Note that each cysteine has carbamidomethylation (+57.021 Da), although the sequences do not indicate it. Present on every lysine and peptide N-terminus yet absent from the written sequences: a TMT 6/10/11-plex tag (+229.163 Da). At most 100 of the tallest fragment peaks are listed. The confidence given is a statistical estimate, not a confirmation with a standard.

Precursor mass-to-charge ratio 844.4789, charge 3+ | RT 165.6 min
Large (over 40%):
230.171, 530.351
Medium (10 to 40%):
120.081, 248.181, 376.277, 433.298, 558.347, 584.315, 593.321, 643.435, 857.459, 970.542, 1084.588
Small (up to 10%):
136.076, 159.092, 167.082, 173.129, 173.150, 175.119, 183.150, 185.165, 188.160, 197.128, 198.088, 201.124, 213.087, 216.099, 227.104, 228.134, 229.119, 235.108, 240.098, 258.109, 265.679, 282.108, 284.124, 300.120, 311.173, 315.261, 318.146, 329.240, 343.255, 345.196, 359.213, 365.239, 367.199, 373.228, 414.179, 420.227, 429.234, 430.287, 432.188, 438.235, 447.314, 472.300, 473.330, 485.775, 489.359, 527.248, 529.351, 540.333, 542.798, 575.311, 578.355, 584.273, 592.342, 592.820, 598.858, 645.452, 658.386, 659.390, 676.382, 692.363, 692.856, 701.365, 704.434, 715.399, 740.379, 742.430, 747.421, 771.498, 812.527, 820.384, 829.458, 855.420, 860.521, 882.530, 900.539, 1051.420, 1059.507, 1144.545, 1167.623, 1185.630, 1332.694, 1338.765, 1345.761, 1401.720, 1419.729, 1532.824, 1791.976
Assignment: ISQPSDINTFSLVEQLPGK, probability 99%
Modified residues: only the fixed ones | Molecular formula: C108[13C]8H189N25[15N]2O35 | Precursor error: +4.0 ppm | Bond coverage: 17 of 18 | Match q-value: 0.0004 | Protein match: Phosphatidylinositol 4-phosphate 3-kinase C2 domain-containing subunit beta (PIK3C2B, O00750) | Residues: 183-201 | Taxon: Homo sapiens
Fragment assignments: 120.081 is immonium F, 173.129 is int SL-CO, 198.088 is int SQ-H2O, 201.124 is int SL, 216.099 is int SQ, 228.134 is int IN, 229.119 is int DI, 230.171 is cleaved tag, 235.108 is int FS, 240.098 is int EQ-H2O, 258.109 is int EQ, 265.679 is y3^2, 282.108 is int PSD-H2O, 300.120 is int PSD, 315.261 is a1, 343.255 is b1, 376.277 is y1, 429.234 is int SLVE, 430.287 is b2, 433.298 is y2, 527.248 is int PSDIN, 530.351 is y3, 540.333 is b3-H2O, 558.347 is b3, 643.435 is y4, 742.430 is b5, 771.498 is y5, 829.458 is a6, 857.459 is b6, 882.530 is y6-H2O, 900.539 is y6, 970.542 is b7, 1084.588 is b8, 1167.623 is b9-H2O, 1185.630 is b9, 1332.694 is b10, 1401.720 is b11-H2O, 1419.729 is b11, 1532.824 is b12

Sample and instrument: The sample derives from Homo sapiens. Experimental condition: material: lung tissue; clinical group: never-smoker lung adenocarcinoma without EGFR or ALK alteration; extract: tryptic peptides, high-pH reversed-phase fraction, global proteome; fraction: 5. Protease: trypsin. Instrument: Q Exactive, HCD.